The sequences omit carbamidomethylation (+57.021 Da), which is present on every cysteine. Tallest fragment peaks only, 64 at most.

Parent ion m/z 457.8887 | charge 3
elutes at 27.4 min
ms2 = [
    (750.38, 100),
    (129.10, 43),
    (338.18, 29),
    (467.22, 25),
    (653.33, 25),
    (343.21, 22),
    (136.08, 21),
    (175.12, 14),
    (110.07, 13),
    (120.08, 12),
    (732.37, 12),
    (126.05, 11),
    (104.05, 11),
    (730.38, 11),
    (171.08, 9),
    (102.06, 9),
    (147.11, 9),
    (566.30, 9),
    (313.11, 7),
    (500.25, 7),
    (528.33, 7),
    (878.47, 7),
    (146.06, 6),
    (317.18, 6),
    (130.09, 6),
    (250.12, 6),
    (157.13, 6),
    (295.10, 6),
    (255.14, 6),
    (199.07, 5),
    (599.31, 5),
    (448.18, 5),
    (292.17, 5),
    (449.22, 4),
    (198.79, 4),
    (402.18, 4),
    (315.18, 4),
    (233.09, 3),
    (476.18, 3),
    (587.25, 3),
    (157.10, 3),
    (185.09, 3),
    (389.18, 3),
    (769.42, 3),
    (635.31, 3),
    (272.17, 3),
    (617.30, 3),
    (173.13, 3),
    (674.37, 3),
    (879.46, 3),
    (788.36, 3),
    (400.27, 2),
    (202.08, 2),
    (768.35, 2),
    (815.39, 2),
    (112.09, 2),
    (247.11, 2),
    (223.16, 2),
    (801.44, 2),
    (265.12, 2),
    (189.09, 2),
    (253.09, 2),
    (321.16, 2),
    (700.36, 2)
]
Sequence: ESNYKPSVEYR
Estimated confidence: near certain
Modifications: none
Error: -1.7 ppm
Cleavages seen: 7 of 10
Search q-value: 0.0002
From protein: Rgpr-related (A0A3Q0KKE7)
Protein's organism: Schistosoma mansoni
Neutral mass: 1370.644 Da
Stretches of unproven order: E1-Y4
Peak identities: a1 at 102.06, imm. R-NH3 at 112.09, imm. Y at 136.08, int(PS-CO) at 157.10, y1 at 175.12, int(PS) at 185.09, a2 at 189.09, b2-H2O at 199.07, int(SN) at 202.08, int(YK) at 292.17, b3-H2O at 313.11, y2-NH3 at 321.16, y2 at 338.18, y3-H2O at 449.22, y3 at 467.22, b4-H2O at 476.18, y4 at 566.30, y5-H2O at 635.31, y5 at 653.33, y6-H2O at 732.37, y6 at 750.38, b7-H2O at 788.36, y7 at 878.47

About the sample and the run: The sample was sourced from Schistosoma mansoni. Sample details: material: esophageal fragment of adult worm; time: adult, 45 days after mouse infection. Digest: trypsin. MS used: Q Exactive HF.